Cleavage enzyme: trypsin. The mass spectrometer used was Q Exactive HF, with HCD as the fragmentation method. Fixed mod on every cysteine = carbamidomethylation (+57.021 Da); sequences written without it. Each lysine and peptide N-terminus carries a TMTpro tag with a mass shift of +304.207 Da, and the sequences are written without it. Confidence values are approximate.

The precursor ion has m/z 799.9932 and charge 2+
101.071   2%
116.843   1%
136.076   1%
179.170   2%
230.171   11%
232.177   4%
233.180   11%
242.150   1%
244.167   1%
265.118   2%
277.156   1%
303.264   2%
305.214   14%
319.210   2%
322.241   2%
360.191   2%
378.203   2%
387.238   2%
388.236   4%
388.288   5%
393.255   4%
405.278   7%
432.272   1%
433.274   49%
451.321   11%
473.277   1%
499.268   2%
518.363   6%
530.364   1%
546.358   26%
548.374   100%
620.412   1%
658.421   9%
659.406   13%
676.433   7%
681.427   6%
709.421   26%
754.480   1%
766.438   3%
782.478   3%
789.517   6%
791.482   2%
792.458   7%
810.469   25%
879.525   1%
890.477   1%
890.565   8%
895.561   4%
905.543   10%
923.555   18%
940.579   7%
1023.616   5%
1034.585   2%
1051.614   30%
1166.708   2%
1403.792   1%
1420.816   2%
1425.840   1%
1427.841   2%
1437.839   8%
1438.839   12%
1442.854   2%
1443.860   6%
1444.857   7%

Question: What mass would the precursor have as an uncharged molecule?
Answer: First m/z − 1.00728, then × 2: 1597.972 Da.

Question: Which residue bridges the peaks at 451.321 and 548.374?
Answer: The gap comes to 97.053. The residue that fits is proline (P), residue mass 97.053.

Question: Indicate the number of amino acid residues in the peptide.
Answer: It has 8 residues.

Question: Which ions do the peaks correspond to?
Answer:
mz,ion
101.071,immonium Q
136.076,immonium Y
242.150,internal LQ
265.118,internal YT
277.156,internal LY
305.214,tag ion
360.191,internal LYT-18
378.203,internal LYT
405.278,a1
433.274,b1
451.321,y1
518.363,a2
530.364,y2-18
546.358,b2
548.374,y2
658.421,y3-18
659.406,y3-17
676.433,y3
681.427,a3
709.421,b3
782.478,a4
789.517,y4
791.482,p-17^2
792.458,b4-18
810.469,b4
890.565,y5
895.561,a5
905.543,b5-18
923.555,b5
1023.616,a6
1034.585,b6-17
1051.614,b6
1166.708,y7

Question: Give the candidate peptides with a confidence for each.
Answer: QLYTLQPK (secure, 99%)

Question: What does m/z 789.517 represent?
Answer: mz=789.517; ion=y4; description=the last 4 residues (LQPK), charge 1+

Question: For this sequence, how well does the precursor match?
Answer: Calculated m/z 799.9917 implies an error of +1.9 ppm.